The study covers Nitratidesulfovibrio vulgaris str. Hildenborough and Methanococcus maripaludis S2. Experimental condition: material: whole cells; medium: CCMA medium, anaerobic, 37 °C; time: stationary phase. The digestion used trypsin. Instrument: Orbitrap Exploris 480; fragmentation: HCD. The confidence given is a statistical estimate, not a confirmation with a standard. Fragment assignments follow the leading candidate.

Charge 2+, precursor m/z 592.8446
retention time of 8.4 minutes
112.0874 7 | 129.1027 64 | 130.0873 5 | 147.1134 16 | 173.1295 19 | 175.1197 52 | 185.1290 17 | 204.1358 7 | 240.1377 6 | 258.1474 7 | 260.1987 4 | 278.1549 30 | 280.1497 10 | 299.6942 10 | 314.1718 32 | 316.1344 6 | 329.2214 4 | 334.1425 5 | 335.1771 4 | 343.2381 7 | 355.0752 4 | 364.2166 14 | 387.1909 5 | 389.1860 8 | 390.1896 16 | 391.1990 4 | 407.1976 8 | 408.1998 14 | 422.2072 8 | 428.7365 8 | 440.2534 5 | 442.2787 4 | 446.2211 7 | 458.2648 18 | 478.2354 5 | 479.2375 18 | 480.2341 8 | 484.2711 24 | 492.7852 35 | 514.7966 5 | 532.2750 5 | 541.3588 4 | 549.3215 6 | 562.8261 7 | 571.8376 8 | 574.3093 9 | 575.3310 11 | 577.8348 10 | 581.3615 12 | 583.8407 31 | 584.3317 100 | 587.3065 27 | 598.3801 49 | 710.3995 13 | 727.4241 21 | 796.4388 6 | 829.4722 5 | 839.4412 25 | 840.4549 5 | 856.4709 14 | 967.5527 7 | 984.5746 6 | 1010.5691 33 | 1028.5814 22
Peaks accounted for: 175.12 -> y1 +R, 541.36 -> y4 +PIR, 598.38 -> y5 +G, 299.69 -> y5^2, 727.42 -> y6 +E, 364.22 -> y6^2, 856.47 -> y7 +E, 428.74 -> y7^2, 984.57 -> y8 +K, 492.79 -> y8^2, 549.32 -> y9^2 +L, 329.22 -> b3 +SLK, 458.26 -> b4 +E, 587.31 -> b5 +E, 1010.57 -> b9, 581.36 -> y5-17, 710.40 -> y6-17, 839.44 -> y7-17, 484.27 -> y8-17^2, 440.25 -> b4-18, 173.13 -> a2, 583.84 -> prec-18^2, 584.33 -> prec-17^2, 240.14 -> internal-KE-18, 258.15 -> internal-KE, 387.19 -> internal-KEE, 112.09 -> imm R-17
Ranked matches:
1) SLKEEGPIRR, secure, 99%
Mods: none | Mass error: +6.2 ppm | Intensity explained: 57% | Backbone bonds with an ion: 7 of 9 | Order not shown by the fragments: P7-R9